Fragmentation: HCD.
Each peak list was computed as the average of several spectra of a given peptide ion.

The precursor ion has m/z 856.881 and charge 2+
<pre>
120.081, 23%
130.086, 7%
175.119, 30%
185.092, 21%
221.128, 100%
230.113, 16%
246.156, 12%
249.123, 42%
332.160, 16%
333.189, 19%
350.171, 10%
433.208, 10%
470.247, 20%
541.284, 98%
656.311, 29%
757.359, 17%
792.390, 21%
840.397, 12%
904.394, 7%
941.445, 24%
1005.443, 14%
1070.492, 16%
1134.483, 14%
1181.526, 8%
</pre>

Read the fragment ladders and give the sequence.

The precursor is at m/z 856.881, its charge is 2+, and its neutral mass is 1711.747 Da.

y-ion ladder, read starting at the C-terminus, from H2O plus a proton (19.018):
y1 175.119: +156.101 = R
y2 246.156: +71.037 = A
y3 333.189: +87.033 = S
y4 470.247: +137.058 = H
y5 541.284: +71.037 = A
y6 656.311: +115.027 = a gap consistent with D
y7 757.359: +101.048 = T
y8 904.394: +147.035 = M(+15.99)
y9 1005.443: +101.049 = T
y10 1134.483: +129.040 = E
Final y -> MH+: 578.27 = residues not identified by this step

b series, read from the N-terminus, beginning at a proton (1.007):
b2 249.123: +248.116 = a gap, perhaps F + T
b3 350.171: +101.048 = T

Between the cleavages of b 350.171 and y 1134.483, by the precursor mass: 229.11 = a gap, perhaps Q + T

These steps get as far as (248.116 Da)T(229.11 Da)ETM(ox)T(115.027 Da)AHSAR, leaving the gaps open.

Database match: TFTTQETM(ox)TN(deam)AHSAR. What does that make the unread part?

248.116 Da is TF, whose residues add up to 248.116.
229.11 Da is TQ, whose residues add up to 229.106.
115.027 Da is N(deam), whose residues add up to 115.027.
Peptide mass: 1711.747 Da (calculated).

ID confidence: 0.99
Peak labels: 120.081 imm. F, 175.119 y1, 221.128 a2, 230.113 int. TQ, 246.156 y2, 249.123 b2, 332.160 b3-H2O, 333.189 y3, 350.171 b3, 433.208 b4-H2O, 470.247 y4, 541.284 y5, 656.311 y6, 757.359 y7, 840.397 y8-CH4SO, 904.394 y8, 941.445 y9-CH4SO, 1005.443 y9, 1070.492 y10-CH4SO, 1134.483 y10